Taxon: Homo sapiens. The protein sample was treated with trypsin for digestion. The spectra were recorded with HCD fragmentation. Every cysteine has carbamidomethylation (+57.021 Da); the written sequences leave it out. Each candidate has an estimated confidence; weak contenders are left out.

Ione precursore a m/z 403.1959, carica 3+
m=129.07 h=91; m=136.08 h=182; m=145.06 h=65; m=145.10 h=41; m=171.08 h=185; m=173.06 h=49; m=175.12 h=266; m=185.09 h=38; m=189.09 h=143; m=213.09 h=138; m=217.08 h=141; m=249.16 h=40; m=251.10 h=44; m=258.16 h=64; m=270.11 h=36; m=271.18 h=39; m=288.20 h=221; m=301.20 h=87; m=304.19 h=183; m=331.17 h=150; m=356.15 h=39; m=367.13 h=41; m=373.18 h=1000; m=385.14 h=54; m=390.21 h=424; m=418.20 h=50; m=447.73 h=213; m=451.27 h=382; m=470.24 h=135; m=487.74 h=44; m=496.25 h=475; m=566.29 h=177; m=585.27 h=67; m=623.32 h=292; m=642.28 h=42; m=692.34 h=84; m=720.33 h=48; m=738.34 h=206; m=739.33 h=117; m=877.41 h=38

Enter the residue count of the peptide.
The peptide is 10 residues long.

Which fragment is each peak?
175.12 y1 +R; 288.20 y2 +I; 451.27 y3 +Y; 566.29 y4 +D; 623.32 y5 +G; 738.34 y6 +N(+0.98); 418.20 y7++ +P; 258.16 b2 +RT; 373.18 b3 +D; 470.24 b4 +P; 585.27 b5 +N(+0.98); 642.28 b6 +G; 271.18 y2-NH3; 720.33 y6-H2O; 356.15 b3-NH3; 145.06 internal N(+0.98)G-CO; 173.06 internal N(+0.98)G; 185.09 internal DP-CO; 189.09 internal TD-CO; 213.09 internal DP; 217.08 internal TD; 270.11 internal PN(+0.98)G; 385.14 internal DPN(+0.98)G; 136.08 imm. Y

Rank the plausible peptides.
RTDPN(+0.98)GDYIR [99%]